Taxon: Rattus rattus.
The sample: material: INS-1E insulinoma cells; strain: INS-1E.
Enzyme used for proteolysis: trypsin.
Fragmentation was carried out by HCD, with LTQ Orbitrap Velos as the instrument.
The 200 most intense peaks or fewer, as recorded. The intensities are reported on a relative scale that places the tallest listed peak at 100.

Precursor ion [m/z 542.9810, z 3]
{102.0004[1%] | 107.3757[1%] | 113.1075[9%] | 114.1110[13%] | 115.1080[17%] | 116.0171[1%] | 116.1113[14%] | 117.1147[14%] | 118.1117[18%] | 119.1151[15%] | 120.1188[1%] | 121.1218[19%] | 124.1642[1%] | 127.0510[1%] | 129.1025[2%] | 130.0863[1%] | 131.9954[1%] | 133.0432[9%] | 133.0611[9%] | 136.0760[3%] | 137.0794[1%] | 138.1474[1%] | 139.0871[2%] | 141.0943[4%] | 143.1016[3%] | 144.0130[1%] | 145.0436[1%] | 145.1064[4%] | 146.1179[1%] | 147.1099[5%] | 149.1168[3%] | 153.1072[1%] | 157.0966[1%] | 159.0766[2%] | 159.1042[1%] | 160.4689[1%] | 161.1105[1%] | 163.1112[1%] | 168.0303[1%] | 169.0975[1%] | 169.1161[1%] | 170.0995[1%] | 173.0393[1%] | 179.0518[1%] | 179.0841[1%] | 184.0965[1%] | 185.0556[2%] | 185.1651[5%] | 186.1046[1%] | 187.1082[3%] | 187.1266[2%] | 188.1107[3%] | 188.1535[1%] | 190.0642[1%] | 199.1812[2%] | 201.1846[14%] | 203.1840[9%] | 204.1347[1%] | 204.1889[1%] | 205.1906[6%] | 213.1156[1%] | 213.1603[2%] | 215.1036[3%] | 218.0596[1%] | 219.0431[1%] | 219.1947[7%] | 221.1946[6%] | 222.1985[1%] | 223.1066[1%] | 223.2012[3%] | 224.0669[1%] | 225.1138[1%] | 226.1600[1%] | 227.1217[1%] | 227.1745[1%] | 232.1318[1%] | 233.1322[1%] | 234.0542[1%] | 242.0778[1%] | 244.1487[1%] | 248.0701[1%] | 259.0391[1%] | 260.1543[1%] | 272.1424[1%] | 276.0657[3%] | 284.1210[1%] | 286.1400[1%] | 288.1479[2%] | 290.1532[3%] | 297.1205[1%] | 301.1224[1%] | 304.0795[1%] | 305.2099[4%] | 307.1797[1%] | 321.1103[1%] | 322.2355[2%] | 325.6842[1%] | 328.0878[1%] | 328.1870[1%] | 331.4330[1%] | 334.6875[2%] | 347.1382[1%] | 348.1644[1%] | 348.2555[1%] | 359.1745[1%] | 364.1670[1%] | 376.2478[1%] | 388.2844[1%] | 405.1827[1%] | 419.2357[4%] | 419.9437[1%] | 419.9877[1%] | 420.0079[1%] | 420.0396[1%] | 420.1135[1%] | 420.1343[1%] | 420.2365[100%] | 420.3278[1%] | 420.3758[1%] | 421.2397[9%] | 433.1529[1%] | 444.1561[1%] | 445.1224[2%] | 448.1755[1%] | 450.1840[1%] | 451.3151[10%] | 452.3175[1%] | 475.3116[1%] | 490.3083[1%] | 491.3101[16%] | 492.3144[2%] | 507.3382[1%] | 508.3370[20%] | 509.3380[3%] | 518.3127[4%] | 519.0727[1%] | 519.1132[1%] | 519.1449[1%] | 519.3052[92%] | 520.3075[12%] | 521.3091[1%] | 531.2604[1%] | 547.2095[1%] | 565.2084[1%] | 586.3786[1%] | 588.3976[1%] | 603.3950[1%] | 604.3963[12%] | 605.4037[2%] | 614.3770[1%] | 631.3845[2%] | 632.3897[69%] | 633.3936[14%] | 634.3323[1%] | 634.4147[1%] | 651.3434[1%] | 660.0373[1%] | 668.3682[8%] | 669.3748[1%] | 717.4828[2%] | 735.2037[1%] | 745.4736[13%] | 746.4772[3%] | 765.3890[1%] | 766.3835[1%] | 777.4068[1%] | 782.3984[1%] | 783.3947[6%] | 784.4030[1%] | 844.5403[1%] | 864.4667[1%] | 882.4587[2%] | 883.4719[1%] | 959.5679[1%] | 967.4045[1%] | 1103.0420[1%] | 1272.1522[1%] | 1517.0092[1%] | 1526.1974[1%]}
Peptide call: [iTRAQ8plex]-DVIIVDC[Carbamidomethyl]GK[iTRAQ8plex], high
Modified residues: an iTRAQ 8-plex tag on the N-terminus, carbamidomethylation on C7 and an iTRAQ 8-plex tag on K9
Monoisotopic mass: 1625.9272 Da
Cleavages seen: 8 of 8
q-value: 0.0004
Peak assignments:
113.1075	tag reporter
114.1110	tag reporter
115.1080	tag reporter
116.1113	tag reporter
117.1147	tag reporter
118.1117	tag reporter
119.1151	tag reporter
120.1188	tag reporter
121.1218	tag reporter
133.0432	immonium C(cam)
185.1651	int. VI-CO
187.1082	int. VD-CO
190.0642	int. C[Carbamidomethyl]G-CO
199.1812	int. II-CO
213.1603	int. VI
215.1036	int. VD
218.0596	int. C[Carbamidomethyl]G
226.1600	y1²⁺
227.1745	int. II
248.0701	int. DC[Carbamidomethyl]-CO
276.0657	int. DC[Carbamidomethyl]
305.2099	whole tag
328.1870	int. IVD
334.6875	y3²⁺
420.2365	b1
421.2397	b1+i
451.3151	y1
452.3175	y1+i
491.3101	a2
492.3144	a2+i
508.3370	y2
509.3380	y2+i
519.3052	b2
520.3075	b2+i
521.3091	b2+2i
604.3963	a3
605.4037	a3+i
614.3770	b3-H2O
632.3897	b3
633.3936	b3+i
651.3434	y3-NH3
668.3682	y3
669.3748	y3+i
717.4828	a4
745.4736	b4
746.4772	b4+i
765.3890	y4-H2O
766.3835	y4-H2O+i
783.3947	y4
784.4030	y4+i
844.5403	b5
882.4587	y5
883.4719	y5+i
959.5679	b6